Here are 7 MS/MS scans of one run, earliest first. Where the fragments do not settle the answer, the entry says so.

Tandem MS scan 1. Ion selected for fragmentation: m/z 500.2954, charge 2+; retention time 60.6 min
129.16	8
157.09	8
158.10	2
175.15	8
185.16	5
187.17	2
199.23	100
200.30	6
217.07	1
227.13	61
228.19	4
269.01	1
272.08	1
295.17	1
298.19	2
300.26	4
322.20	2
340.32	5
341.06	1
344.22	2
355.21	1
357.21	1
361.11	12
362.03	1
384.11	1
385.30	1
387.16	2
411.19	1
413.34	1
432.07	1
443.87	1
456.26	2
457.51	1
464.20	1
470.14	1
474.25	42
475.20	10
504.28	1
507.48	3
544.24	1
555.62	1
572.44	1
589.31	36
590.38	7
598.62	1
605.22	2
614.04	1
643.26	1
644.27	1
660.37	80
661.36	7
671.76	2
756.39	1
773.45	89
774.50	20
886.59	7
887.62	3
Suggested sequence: LLIADLGER [99%]
Protein: Protein meaA (KEC54_01200, A0AAX3WFR7)
Residues: 518-526
Residues the ladder does not order: G7-E8
Assignments: 199.23 [a2] | 773.45 [y7] | 660.37 [y6] | 227.13 [b2] | 474.25 [y4] | 589.31 [y5] | 774.50 [y7 13C] | 361.11 [y3] | 475.20 [y4 13C] | 157.09 [y1-H2O] | 175.15 [y1] | 590.38 [y5 13C] | 661.36 [y6 13C] | 886.59 [y8] | 340.32 [b3] | 887.62 [y8 13C] | 456.26 [y4-H2O] | 362.03 [y3 13C]

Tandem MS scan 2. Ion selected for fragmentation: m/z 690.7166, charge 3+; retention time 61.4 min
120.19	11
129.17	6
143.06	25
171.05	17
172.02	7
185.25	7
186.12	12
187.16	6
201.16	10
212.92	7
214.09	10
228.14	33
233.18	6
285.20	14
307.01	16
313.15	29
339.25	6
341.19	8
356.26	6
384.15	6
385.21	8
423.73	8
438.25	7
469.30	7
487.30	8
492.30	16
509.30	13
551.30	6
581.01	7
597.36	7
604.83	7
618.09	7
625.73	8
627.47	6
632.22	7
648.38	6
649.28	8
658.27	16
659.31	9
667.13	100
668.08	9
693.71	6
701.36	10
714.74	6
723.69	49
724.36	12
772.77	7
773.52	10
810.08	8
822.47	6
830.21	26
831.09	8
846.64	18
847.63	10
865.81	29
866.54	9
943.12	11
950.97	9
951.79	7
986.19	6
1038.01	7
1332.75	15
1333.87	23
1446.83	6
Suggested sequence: VAGLANVLPSSTNPTRPFTK [99%]
Protein: Urease subunit alpha (ureC, A0AAX3W9K3)
Residues: 294-313
Residues the ladder does not order: N6-V7, P9-N13, P14-T15, P17-K20
Assignments: 667.13 [y12²⁺] | 723.69 [y13²⁺] | 228.14 [b3] | 865.81 [y16²⁺] | 313.15 [a4 or b7²⁺] | 830.21 [y15²⁺] | 143.06 [a2] | 846.64 [y7] | 171.05 [b2] | 492.30 [y4] | 1332.75 [y12] | 509.30 [b6-NH3] | 120.19 [imm(F)] | 847.63 [y7 13C] | 950.97 [y18²⁺] | 423.73 [y7²⁺] | 341.19 [b4] | 597.36 [a7] | 648.38 [y5] | 986.19 [y19²⁺] | 129.17 [y1-H2O]

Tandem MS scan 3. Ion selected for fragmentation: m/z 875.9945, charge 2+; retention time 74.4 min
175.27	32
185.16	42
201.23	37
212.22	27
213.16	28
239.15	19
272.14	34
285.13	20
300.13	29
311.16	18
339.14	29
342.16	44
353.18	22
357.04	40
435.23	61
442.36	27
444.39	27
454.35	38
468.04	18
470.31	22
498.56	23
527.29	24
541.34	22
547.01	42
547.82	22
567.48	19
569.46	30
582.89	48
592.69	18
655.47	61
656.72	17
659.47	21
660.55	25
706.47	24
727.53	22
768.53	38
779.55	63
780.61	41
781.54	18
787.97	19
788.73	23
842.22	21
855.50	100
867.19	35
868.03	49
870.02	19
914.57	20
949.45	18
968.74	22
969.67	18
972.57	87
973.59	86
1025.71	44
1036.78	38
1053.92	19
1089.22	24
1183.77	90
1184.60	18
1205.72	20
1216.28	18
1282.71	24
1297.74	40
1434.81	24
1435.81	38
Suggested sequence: IIARPIDALEAAAEAAR [90%]
Residues the ladder does not order: I1-A3, P5-D7, A8-E10, A11-E14
Assignments: 972.57 [y10] | 779.55 [b7] | 547.01 [b10²⁺] | 780.61 [b7 13C] | 1297.74 [y13] | 454.35 [b4] | 867.19 [parent-H2O²⁺] | 175.27 [y1] | 300.13 [y3-NH3] | 442.36 [y9-H2O²⁺] | 1434.81 [b14] | 727.53 [y14²⁺] | 659.47 [y7]

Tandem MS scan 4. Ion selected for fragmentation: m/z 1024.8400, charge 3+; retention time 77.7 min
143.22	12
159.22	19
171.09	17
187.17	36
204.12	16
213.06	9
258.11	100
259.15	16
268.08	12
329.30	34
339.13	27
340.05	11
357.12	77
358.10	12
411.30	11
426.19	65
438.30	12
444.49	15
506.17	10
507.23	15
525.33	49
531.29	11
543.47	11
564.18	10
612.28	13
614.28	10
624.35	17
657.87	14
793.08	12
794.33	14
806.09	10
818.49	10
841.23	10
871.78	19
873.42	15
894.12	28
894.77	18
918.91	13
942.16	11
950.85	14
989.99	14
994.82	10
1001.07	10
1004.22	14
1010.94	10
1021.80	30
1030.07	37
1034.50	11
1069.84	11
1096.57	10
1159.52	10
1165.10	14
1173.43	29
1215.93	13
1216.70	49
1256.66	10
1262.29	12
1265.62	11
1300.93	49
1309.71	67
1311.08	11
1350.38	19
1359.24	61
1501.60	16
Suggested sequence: SVAVVSVSNDGSAIGTQWSC[Carbamidomethyl]AHGDVASLIGK [90%]
Protein: Uncharacterized protein (BK022_12090, A0A1S1P486)
Residues: 50-80
Residues the ladder does not order: S1-V2, S8-A13, G15-I29, G30-K31
Assignments: 258.11 [b3] | 357.12 [b4] | 525.33 [b6-H2O] | 187.17 [b2] | 1173.43 [b13] | 894.12 [y17²⁺] | 339.13 [b4-H2O] | 624.35 [b7-H2O] | 204.12 [y2] | 873.42 [y26³⁺] | 950.85 [y18²⁺] | 657.87 [y19³⁺ or y13²⁺] | 1215.93 [y24²⁺] | 358.10 [b4 13C] | 438.30 [b5-H2O] | 1265.62 [y25²⁺] | 806.09 [y15-H2O²⁺] | 614.28 [y12²⁺ or a7] | 1256.66 [y25-H2O²⁺]

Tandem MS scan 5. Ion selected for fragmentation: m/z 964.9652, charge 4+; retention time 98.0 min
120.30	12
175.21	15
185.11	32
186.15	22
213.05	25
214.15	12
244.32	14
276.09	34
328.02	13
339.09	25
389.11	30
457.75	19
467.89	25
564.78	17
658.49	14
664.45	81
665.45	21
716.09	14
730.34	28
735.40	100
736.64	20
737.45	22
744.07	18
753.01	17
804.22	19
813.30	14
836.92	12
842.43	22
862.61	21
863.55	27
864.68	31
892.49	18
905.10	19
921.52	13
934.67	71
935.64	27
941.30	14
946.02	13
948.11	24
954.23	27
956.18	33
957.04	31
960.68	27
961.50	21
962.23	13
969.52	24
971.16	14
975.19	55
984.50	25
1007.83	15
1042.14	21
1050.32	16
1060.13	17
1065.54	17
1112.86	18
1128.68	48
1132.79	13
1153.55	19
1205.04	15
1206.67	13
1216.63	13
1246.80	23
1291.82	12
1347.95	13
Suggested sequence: LVDTM[Oxidation]IKDGLWDAFNGYHMGQTAENVAQAFQLTR [50%]; alternatively LVDTMIKDGLWDAFNGYHM[Oxidation]GQTAENVAQAFQLTR [40%]
Assignments (top candidate): 735.40 [y6] | 664.45 [y5] | 934.67 [y8] | 975.19 [b26³⁺] | 276.09 [y2] | 185.11 [a2] | 389.11 [y3] | 935.64 [y8 13C] | 960.68 [parent-H2O⁴⁺] | 863.55 [y7] | 467.89 [y8²⁺] | 213.05 [b2] | 1246.80 [b22-H2O²⁺] | 665.45 [y5 13C] | 1112.86 [b19²⁺] | 175.21 [y1] | 1205.04 [b21²⁺] | 328.02 [b3] | 120.30 [imm(F)]

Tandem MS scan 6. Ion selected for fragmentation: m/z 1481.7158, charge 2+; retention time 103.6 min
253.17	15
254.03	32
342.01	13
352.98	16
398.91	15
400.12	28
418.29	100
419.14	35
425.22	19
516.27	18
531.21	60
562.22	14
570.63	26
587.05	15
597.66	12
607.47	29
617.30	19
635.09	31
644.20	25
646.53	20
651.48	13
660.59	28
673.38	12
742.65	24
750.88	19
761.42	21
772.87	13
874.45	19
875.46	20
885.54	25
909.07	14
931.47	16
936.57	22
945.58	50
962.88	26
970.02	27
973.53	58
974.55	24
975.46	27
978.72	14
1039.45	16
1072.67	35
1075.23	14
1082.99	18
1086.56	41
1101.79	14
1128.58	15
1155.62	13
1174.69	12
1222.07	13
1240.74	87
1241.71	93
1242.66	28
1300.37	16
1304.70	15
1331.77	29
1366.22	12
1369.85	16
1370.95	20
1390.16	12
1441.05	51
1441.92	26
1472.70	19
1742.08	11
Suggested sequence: IAEDDFGSLGDTSTLAEPAVVDDLIENR [90%]
Protein: Acetyl-coenzyme A synthetase (acsA, A9W5V0)
Residues: 617-644
Residues the ladder does not order: I1-T12, S13-A16, P18-A19, D22-L24, E26-R28
Assignments: 418.29 [y3] | 1240.74 [y11] | 531.21 [y4] | 973.53 [y8] | 419.14 [y3 13C] | 1072.67 [y9] | 974.55 [y8 13C] | 874.45 [y7] | 1472.70 [parent-H2O²⁺] | 516.27 [a5] | 931.47 [b9-NH3] | 1369.85 [y12] | 673.38 [b6-H2O] | 1742.08 [y16]

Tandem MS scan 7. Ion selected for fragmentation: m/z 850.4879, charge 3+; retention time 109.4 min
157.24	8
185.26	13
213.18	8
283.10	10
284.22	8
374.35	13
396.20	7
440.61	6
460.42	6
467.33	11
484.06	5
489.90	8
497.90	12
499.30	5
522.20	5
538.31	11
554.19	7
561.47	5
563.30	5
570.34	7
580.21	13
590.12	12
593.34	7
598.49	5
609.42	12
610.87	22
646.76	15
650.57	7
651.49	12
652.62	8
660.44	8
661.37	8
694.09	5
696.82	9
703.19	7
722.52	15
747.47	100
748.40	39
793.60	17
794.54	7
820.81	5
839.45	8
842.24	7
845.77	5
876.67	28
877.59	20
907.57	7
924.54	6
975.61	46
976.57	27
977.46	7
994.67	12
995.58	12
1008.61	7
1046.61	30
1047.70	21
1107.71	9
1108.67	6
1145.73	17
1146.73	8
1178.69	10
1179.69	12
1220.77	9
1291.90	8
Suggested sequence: ALPGQLAAALASGGLLVAVEPGASLFR [99%]
Residues the ladder does not order: A1-L2, P3-Q5, L6-A7, L10-G13, A23-R27
Assignments: 747.47 [y7] | 975.61 [y9] | 748.40 [y7 13C] | 1046.61 [y10] | 876.67 [y8] | 976.57 [y9 13C] | 877.59 [y8 13C] | 793.60 [b9] | 1145.73 [y11] | 646.76 [b15²⁺] | 722.52 [b8] | 185.26 [b2] | 374.35 [y7²⁺] | 651.49 [b7] | 590.12 [b14²⁺] | 467.33 [b5] | 1178.69 [b14] | 157.24 [a2 or y1-H2O] | 1291.90 [b15] | 1146.73 [y11 13C] | 794.54 [b9 13C] | 650.57 [y6] | 593.34 [y5] | 703.19 [b16²⁺] | 561.47 [b13²⁺] | 694.09 [b16-H2O²⁺]

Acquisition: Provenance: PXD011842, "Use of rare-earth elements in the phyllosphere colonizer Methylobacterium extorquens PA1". The biological material was derived from Methylorubrum extorquens PA1. Sample details: strain: PA1; material: bacterial cells. Protease: trypsin. Acquisition: HCD on Orbitrap Fusion. Fragment tolerance: 0.5 m/z.